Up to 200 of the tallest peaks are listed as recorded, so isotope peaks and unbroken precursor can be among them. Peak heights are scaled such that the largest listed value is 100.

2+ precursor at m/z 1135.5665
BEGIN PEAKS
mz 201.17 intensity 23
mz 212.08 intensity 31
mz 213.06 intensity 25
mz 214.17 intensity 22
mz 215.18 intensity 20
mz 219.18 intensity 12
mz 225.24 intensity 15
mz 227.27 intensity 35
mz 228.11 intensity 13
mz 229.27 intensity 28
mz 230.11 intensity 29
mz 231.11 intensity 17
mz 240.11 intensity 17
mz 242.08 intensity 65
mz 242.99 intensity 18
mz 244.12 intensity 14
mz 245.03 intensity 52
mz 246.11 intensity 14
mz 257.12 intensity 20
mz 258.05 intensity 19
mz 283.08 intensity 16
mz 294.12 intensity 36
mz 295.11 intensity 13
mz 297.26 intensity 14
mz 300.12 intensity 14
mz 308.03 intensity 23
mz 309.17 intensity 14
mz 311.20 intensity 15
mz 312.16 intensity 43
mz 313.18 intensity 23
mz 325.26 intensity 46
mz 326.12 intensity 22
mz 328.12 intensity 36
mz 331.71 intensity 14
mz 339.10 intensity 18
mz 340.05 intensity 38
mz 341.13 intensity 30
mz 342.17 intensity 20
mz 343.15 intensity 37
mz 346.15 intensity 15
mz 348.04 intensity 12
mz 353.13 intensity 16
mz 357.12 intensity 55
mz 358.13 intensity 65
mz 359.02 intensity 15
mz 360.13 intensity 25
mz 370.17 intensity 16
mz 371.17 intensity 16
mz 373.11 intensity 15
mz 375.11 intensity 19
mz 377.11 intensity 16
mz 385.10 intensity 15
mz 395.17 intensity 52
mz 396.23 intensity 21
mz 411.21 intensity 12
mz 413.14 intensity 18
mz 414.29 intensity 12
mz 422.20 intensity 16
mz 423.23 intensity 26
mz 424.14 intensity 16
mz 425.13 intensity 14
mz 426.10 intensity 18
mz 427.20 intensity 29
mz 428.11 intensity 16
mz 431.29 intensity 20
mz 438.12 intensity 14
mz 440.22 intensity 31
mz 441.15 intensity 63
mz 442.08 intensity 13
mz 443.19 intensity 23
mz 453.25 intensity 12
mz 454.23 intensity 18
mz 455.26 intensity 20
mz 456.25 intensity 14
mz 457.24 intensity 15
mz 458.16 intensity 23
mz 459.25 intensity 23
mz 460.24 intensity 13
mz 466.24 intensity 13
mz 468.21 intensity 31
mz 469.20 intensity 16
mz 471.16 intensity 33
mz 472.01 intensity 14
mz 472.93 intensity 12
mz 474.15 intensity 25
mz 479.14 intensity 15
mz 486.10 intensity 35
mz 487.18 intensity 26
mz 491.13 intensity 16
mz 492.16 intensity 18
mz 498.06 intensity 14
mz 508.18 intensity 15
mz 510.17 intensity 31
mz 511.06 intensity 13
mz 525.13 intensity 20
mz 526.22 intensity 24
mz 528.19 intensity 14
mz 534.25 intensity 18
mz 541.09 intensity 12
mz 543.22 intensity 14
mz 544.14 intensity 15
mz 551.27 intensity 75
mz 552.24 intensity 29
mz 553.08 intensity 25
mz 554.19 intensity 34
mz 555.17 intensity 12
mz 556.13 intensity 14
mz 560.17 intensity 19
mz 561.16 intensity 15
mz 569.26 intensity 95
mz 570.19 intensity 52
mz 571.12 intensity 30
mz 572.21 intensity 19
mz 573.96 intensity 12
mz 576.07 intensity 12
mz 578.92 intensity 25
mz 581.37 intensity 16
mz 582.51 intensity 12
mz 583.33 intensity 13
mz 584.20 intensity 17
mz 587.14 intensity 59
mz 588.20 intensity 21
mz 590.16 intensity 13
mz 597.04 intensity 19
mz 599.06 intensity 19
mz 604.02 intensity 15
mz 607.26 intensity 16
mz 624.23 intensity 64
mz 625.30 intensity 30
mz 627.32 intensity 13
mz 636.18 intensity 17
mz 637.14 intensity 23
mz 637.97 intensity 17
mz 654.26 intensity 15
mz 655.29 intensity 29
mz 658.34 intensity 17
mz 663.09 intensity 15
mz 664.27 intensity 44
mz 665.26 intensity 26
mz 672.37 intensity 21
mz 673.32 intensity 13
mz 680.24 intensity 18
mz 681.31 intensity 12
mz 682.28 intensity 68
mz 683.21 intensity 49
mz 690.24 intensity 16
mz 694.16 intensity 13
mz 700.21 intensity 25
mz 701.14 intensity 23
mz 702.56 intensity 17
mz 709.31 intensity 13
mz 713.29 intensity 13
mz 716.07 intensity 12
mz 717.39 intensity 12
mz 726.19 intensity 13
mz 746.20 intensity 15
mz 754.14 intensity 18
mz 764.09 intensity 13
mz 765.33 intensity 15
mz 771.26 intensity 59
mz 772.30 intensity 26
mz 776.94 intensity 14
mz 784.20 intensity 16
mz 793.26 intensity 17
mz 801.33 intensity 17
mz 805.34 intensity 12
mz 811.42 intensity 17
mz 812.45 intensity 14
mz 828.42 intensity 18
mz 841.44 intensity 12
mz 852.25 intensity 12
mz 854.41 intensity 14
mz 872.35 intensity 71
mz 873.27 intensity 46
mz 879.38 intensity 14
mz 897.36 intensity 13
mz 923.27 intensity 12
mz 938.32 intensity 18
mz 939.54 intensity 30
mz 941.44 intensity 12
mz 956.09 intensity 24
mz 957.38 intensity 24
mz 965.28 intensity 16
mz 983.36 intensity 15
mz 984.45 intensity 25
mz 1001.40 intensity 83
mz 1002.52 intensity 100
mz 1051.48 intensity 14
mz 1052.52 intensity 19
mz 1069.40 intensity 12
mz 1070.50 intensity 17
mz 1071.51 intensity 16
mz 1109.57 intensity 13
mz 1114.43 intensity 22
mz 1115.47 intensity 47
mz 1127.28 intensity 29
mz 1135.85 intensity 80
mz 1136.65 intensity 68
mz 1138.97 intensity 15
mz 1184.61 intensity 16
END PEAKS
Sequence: EDLQTLQQLSIETFNDTFK - 99%
Modifications: none; Mass error: +3.1 ppm; Matched intensity: 23%; Cleavages seen: 14 of 18; Measured neutral mass: 2269.118 Da; Stretches of unproven order: E1-D2, Q8-S10, F18-K19
Peak assignments:
m/z 245.03: b2
m/z 294.12: y2
m/z 340.05: b3-H2O
m/z 358.13: b3
m/z 359.02: b3 13C
m/z 395.17: y3
m/z 458.16: a4
m/z 468.21: b4-H2O
m/z 486.10: b4
m/z 510.17: y4
m/z 511.06: y4 13C
m/z 569.26: b5-H2O
m/z 587.14: b5
m/z 588.20: b5 13C
m/z 624.23: y5
m/z 625.30: y5 13C
m/z 682.28: b6-H2O
m/z 700.21: b6
m/z 771.26: y6
m/z 772.30: y6 13C
m/z 828.42: b7
m/z 872.35: y7
m/z 873.27: y7 13C
m/z 1001.40: y8
m/z 1051.48: b9-H2O
m/z 1114.43: y9

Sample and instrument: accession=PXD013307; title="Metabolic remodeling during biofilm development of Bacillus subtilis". Material from Bacillus subtilis subsp. subtilis NCIB 3610 = ATCC 6051 = DSM 10 was analysed. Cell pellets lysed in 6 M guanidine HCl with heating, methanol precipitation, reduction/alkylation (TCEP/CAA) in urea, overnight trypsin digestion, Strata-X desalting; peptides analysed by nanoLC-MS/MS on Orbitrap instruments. Sample details: strain: NCIB 3610; material: pellicle biofilm cells; time: 28 h. Cleaved with trypsin. Ion dissociation was performed by HCD. Fragment m/z values are accurate only to about 0.5.